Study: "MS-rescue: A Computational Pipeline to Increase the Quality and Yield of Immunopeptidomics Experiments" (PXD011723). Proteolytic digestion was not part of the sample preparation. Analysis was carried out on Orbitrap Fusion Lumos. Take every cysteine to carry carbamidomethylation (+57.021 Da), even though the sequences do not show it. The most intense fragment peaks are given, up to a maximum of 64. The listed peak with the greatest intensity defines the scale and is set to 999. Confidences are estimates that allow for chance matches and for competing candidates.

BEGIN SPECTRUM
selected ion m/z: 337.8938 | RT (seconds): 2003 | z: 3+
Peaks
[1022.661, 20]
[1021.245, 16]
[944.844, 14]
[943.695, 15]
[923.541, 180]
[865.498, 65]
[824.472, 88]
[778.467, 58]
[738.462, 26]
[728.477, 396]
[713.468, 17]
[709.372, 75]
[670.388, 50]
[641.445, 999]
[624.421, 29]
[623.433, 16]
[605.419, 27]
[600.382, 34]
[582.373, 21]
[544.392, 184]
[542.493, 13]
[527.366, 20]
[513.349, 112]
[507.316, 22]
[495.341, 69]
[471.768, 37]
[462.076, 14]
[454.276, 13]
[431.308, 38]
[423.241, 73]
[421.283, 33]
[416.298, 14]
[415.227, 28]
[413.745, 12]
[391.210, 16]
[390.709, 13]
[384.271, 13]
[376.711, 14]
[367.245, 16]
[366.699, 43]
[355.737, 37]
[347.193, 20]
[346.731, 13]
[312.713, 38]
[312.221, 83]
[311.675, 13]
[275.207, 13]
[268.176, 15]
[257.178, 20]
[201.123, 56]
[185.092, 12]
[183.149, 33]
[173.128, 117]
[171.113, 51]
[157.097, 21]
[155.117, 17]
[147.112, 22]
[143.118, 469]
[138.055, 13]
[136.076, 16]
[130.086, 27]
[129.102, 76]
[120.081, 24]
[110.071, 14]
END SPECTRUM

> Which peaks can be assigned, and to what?
129.102 y1-18, 130.086 y1-17, 143.118 a2, 147.112 y1, 157.097 int. SP-28, 171.113 b2, 173.128 int. LS-28, 185.092 int. SP, 201.123 int. LS, 275.207 y2, 312.713 y5-17(2+), 355.737 y6-18(2+), 367.245 int. PLR, 421.283 y7(2+), 431.308 y3, 454.276 int. SPLR, 495.341 int. PLRK, 527.366 y4-17, 544.392 y4, 624.421 y5-17, 641.445 y5, 728.477 y6

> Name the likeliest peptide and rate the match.
GLLSPLRKK [0.99]

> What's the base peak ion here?
The peak at m/z 641.445 is y5: the last 5 residues (PLRKK), charge 1+.